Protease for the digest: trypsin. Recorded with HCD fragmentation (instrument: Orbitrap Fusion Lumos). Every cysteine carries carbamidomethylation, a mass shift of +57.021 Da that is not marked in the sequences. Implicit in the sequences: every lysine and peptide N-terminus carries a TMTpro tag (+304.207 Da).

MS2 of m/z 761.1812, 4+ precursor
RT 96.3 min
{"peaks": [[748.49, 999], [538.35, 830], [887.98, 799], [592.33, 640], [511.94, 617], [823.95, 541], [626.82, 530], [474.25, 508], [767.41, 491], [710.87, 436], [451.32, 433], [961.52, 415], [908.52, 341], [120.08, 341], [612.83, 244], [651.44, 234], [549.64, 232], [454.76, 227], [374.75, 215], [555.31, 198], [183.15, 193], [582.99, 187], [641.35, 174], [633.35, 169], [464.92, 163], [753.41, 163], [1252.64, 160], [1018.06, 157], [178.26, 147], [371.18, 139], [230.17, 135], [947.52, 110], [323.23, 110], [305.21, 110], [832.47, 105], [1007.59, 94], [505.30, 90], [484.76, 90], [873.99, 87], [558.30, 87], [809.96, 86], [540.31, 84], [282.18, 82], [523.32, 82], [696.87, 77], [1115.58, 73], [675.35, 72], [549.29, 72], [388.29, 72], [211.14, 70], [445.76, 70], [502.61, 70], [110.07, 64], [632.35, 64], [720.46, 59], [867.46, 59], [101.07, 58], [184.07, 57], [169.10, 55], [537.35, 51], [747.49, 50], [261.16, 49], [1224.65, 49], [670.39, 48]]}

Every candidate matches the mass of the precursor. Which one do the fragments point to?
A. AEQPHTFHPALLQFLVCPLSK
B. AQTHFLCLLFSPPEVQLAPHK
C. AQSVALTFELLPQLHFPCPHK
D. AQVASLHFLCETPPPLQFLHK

A fits best. Matched b and y ions stand at 28 for A, 1 for B, 1 for C and 1 for D.

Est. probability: 0.99
Peaks accounted for: 451.32: y1, 538.35: y2, 651.44: y3, 748.49: y4, 374.75: y4 2+, 908.52: y5, 454.76: y5 2+, 1007.59: y6, 505.30: b2, 633.35: b3, 867.46: b5, 484.76: b6 2+, 1115.58: b7, 558.30: b7 2+, 1252.64: b8, 626.82: b8 2+, 675.35: b9 2+, 710.87: b10 2+, 474.25: b10 3+, 767.41: b11 2+, 511.94: b11 3+, 823.95: b12 2+, 549.64: b12 3+, 887.98: b13 2+, 592.33: b13 3+, 961.52: b14 2+, 641.35: b14 3+, 1018.06: b15 2+, 445.76: y5-H2O 2+, 549.29: b7-H2O 2+, 1224.65: a8, 169.10: internal PA, 183.15: internal PL-CO, 211.14: internal PL, 261.16: internal FL, 282.18: internal PAL, 371.18: internal CPL, 523.32: internal PALLQ, 670.39: internal PALLQF, 101.07: Q immonium, 110.07: H immonium, 120.08: F immonium, 305.21: intact tag